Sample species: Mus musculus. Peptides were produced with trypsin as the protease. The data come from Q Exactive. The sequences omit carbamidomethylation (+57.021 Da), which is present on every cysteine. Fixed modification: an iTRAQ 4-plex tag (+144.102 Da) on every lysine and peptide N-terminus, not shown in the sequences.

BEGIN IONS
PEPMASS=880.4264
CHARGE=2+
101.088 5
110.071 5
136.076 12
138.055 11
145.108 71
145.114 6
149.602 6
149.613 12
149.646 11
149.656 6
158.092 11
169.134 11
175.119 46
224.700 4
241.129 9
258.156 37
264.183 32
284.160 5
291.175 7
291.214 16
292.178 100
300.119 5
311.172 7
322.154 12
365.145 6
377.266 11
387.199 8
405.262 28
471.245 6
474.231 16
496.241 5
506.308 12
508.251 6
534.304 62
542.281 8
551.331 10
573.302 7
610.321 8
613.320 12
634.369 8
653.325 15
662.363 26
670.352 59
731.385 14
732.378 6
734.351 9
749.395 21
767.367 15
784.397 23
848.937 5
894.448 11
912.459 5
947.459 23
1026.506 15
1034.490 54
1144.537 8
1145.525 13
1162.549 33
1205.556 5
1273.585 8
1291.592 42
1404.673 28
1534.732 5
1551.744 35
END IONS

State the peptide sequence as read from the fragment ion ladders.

The neutral mass is 1758.838 Da for the 2+ precursor at m/z 880.4264.

The y series goes from the C-terminus, and its starting value is water plus a proton (19.018):
y1 175.119: +156.101 = R
y2 322.154: +147.035 = M(+15.99)
y 734.351: +412.197 = a gap, left open
From the final y ion to the full peptide (MH+): 1025.49 = a gap, left open

b series | from N-terminus | start H+ (1.007):
b1 292.178: +291.171 = F with the terminal +144.10
b2 405.262: +113.084 = L/I
b3 534.304: +129.042 = E
b4 662.363: +128.059 = Q
b5 749.395: +87.032 = S
b6 912.459: +163.064 = Y
b7 1026.506: +114.047 = N

That gives FLEQSYN[gap 412.197]M[+15.9949]R; these steps do not settle the rest. Read L as L or I.

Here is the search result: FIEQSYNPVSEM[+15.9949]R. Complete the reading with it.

Gap 412.197 -> PVSE (412.196)
The whole peptide comes to 1758.837 Da, against 1758.838 measured.

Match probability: 99%
Ion assignments: 136.076 -> imm. Y, 145.108 -> tag ion, 158.092 -> y1-NH3, 175.119 -> y1, 258.156 -> y2-CH4SO, 264.183 -> a1, 284.160 -> int. PVS, 292.178 -> b1, 311.172 -> int. NPV, 322.154 -> y2, 365.145 -> int. SYN, 377.266 -> a2, 387.199 -> y3-CH4SO, 405.262 -> b2, 474.231 -> y4-CH4SO, 506.308 -> a3, 534.304 -> b3, 573.302 -> y5-CH4SO, 634.369 -> a4, 662.363 -> b4, 670.352 -> y6-CH4SO, 731.385 -> b5-H2O, 734.351 -> y6, 749.395 -> b5, 784.397 -> y7-CH4SO, 894.448 -> b6-H2O, 912.459 -> b6, 947.459 -> y8-CH4SO, 1026.506 -> b7, 1034.490 -> y9-CH4SO, 1162.549 -> y10-CH4SO, 1291.592 -> y11-CH4SO, 1404.673 -> y12-CH4SO